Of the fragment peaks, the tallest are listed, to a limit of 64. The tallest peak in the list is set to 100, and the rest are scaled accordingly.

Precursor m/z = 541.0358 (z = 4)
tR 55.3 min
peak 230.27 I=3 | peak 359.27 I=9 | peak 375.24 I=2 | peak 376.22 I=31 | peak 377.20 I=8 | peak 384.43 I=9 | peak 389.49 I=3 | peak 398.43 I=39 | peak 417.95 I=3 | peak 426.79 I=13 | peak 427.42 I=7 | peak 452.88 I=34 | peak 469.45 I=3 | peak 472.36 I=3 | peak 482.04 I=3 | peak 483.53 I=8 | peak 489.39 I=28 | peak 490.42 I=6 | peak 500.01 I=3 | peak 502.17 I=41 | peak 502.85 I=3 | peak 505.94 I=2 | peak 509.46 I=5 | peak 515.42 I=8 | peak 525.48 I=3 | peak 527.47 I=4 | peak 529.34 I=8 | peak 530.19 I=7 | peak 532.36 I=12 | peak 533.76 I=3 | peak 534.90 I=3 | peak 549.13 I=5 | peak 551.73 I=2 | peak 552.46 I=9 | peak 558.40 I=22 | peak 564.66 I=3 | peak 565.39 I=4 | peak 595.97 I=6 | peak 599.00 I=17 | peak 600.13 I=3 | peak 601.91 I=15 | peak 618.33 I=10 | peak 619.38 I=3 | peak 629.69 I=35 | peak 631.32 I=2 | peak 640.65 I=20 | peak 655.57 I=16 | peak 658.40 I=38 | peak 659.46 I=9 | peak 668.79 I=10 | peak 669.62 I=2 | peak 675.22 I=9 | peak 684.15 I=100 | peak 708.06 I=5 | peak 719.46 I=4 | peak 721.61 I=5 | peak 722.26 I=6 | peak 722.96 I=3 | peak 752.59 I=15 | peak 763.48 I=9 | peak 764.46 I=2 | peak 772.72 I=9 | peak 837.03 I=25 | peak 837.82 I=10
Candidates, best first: none found

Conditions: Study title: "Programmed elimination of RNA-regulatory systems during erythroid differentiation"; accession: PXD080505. The study covers Homo sapiens and Mus musculus. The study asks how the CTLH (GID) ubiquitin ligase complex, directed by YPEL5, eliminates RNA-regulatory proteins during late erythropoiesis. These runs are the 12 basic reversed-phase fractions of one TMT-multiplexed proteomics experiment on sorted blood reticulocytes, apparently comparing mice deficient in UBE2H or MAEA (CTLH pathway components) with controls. Conditions of this sample: material: sorted blood reticulocytes; method: TMT multiplexed, SPS-MS3 with FAIMS; fraction: BPRP fraction 11. The protein sample was treated with trypsin for digestion. Tandem mass spectra were obtained by CID. Fragment masses are of low resolution, good to about 0.5 m/z.